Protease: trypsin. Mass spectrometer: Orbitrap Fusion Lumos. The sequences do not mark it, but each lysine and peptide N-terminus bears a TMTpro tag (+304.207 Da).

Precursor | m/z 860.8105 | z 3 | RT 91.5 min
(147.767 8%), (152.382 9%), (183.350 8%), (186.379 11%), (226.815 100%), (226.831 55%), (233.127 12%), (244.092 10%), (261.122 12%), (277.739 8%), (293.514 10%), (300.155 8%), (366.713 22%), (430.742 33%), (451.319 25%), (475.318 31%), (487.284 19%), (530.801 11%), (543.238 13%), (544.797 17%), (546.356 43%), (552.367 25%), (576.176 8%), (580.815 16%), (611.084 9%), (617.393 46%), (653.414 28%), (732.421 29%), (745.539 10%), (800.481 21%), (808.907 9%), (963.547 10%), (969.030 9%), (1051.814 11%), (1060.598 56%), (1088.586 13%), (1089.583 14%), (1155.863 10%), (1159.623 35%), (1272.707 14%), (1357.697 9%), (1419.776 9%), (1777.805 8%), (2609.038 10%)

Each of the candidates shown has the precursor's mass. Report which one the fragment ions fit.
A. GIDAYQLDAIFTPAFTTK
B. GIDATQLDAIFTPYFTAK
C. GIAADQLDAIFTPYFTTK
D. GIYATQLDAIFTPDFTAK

The answer is C. Series b and y, matched ions: 5 for A, 2 for B, 15 for C and 2 for D.

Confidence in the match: 0.99
Peak identities:
| m/z | ion |
|---|---|
| 1060.598 | y6 |
| 617.393 | b4 |
| 546.356 | b3 |
| 1159.623 | b9 |
| 475.318 | b2 |
| 732.421 | b5 |
| 653.414 | y3 |
| 451.319 | y1 |
| 552.367 | y2 |
| 800.481 | y4 |
| 1089.583 | b8 isotope |
| 1272.707 | b10 |
| 1088.586 | b8 |
| 233.127 | internal PY-CO |
| 261.122 | internal PY |
| 530.801 | y6^2 |
| 963.547 | y5 |
| 244.092 | internal DQ |
| 1419.776 | b11 |
| 300.155 | internal LDA |